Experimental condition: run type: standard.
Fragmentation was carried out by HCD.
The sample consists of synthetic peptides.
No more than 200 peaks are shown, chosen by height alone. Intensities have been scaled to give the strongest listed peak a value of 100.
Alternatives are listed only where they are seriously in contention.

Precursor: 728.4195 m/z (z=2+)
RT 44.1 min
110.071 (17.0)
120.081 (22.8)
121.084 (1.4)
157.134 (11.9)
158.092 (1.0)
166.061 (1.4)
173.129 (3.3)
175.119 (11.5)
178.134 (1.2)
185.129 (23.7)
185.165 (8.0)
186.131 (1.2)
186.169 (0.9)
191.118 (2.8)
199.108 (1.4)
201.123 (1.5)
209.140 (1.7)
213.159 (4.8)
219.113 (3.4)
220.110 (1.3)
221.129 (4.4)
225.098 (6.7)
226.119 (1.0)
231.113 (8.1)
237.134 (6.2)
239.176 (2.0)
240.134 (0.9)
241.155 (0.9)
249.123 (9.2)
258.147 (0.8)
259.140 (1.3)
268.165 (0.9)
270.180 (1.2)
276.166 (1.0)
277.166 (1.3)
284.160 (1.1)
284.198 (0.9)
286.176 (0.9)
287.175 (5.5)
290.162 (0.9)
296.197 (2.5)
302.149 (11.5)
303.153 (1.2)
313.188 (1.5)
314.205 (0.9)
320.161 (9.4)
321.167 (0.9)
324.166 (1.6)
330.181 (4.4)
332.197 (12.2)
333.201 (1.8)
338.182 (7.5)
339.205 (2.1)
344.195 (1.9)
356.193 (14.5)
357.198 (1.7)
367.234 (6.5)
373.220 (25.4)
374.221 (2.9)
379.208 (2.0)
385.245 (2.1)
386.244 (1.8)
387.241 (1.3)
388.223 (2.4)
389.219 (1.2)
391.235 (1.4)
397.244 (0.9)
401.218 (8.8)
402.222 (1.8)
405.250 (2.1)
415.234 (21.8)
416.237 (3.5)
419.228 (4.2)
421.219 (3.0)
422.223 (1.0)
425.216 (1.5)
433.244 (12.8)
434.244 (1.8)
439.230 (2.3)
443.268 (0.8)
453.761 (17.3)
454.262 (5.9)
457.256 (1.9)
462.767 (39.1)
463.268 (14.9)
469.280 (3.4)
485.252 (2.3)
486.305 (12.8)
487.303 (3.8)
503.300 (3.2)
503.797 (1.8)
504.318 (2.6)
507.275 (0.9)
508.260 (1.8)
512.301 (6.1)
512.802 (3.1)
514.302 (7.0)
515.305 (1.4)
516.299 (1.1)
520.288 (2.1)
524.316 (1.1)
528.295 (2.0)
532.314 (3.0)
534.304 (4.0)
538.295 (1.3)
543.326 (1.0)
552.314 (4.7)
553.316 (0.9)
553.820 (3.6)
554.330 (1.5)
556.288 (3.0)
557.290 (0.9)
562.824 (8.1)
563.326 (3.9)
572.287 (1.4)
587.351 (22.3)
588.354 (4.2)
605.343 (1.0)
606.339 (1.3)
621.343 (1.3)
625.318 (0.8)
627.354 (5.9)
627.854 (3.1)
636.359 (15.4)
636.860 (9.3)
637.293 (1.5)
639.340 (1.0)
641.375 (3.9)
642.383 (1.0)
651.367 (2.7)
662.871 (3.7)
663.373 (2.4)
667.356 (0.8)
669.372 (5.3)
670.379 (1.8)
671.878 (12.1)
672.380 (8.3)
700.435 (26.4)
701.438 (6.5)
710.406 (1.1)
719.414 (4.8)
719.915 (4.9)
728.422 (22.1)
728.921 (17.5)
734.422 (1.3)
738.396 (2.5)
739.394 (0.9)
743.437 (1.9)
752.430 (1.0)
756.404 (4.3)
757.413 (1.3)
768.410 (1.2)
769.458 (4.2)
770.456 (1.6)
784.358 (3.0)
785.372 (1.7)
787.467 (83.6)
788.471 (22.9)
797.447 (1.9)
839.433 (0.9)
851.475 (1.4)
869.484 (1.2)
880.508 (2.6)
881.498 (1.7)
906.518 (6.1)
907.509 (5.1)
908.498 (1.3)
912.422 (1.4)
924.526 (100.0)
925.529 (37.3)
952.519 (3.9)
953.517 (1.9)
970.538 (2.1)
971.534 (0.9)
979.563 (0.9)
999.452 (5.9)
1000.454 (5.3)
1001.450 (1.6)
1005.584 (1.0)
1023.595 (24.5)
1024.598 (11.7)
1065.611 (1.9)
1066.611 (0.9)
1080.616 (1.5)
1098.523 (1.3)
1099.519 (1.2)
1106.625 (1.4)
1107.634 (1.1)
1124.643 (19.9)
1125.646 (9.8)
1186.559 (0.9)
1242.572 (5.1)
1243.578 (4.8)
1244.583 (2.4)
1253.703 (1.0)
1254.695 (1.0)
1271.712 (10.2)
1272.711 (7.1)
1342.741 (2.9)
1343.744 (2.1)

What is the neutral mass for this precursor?
1454.824 Da, obtained as 2 × (m/z − 1.00728).

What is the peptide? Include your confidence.
IAFTVHSLTLPTR 99%

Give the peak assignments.
110.071 → imm. H
120.081 → imm. F
121.084 → imm. F isotope
157.134 → a(2)
158.092 → y(1)-NH3
173.129 → int(TV-CO)
175.119 → y(1)
185.129 → b(2)
186.131 → b(2) isotope
191.118 → int(AF-CO)
199.108 → int(PT)
201.123 → int(TV)
209.140 → int(VH-CO)
219.113 → int(AF)
221.129 → int(FT-CO)
225.098 → int(HS)
231.113 → int(FT-H2O)
237.134 → int(VH)
249.123 → int(FT)
259.140 → y(2)-NH3
276.166 → y(2)
302.149 → int(AFT-H2O)
303.153 → int(AFT-H2O) isotope
320.161 → int(AFT)
321.167 → int(AFT) isotope
324.166 → int(VHS)
332.197 → b(3)
333.201 → b(3) isotope
338.182 → int(TVH)
356.193 → y(3)-NH3
357.198 → y(3)-NH3 isotope
373.220 → y(3)
374.221 → y(3) isotope
405.250 → a(4)
415.234 → b(4)-H2O
416.237 → b(4)-H2O isotope
419.228 → int(AFTV)
425.216 → int(TVHS)
433.244 → b(4)
434.244 → b(4) isotope
439.230 → int(HSLT)
453.761 → y(8)-H2O++
454.262 → y(8)-H2O++ isotope
462.767 → y(8)++
463.268 → y(8)++ isotope
469.280 → y(4)-NH3
485.252 → int(FTVH)
486.305 → y(4)
503.300 → y(9)-H2O++
503.797 → y(9)-H2O++ isotope
504.318 → a(5)
512.301 → y(9)++
512.802 → y(9)++ isotope
514.302 → b(5)-H2O
515.305 → b(5)-H2O isotope
532.314 → b(5)
553.820 → y(10)-H2O++
562.824 → y(10)++
563.326 → y(10)++ isotope
587.351 → y(5)
588.354 → y(5) isotope
627.354 → y(11)-H2O++
627.854 → y(11)-H2O++ isotope
636.359 → y(11)++
636.860 → y(11)++ isotope
641.375 → a(6)
642.383 → a(6) isotope
651.367 → b(6)-H2O
662.871 → y(12)-H2O++
663.373 → y(12)-H2O++ isotope
669.372 → b(6)
670.379 → b(6) isotope
671.878 → y(12)++
672.380 → y(12)++ isotope
700.435 → y(6)
701.438 → y(6) isotope
719.414 → precursor-H2O++
719.915 → precursor-H2O++ isotope
728.422 → precursor++
728.921 → precursor++ isotope
738.396 → b(7)-H2O
739.394 → b(7)-H2O isotope
756.404 → b(7)
757.413 → b(7) isotope
769.458 → y(7)-H2O
770.456 → y(7)-H2O isotope
787.467 → y(7)
788.471 → y(7) isotope
851.475 → b(8)-H2O
869.484 → b(8)
906.518 → y(8)-H2O
907.509 → y(8)-NH3
924.526 → y(8)
925.529 → y(8) isotope
952.519 → b(9)-H2O
953.517 → b(9)-H2O isotope
970.538 → b(9)
971.534 → b(9) isotope
1005.584 → y(9)-H2O
1023.595 → y(9)
1024.598 → y(9) isotope
1065.611 → b(10)-H2O
1066.611 → b(10)-H2O isotope
1106.625 → y(10)-H2O
1107.634 → y(10)-H2O isotope
1124.643 → y(10)
1125.646 → y(10) isotope
1253.703 → y(11)-H2O
1271.712 → y(11)
1272.711 → y(11) isotope
1342.741 → y(12)
1343.744 → y(12) isotope
Another precursor seems to contribute: VLGSVSQFEEFGR, charge 2, m/z 727.87; its peaks: b(2) 213.159, b(3) 270.180, y(3) 379.208, y(5) 637.293, y(6) 784.358, y(7) 912.422, y(8) 999.452, y(9) 1098.523, y(11) 1242.572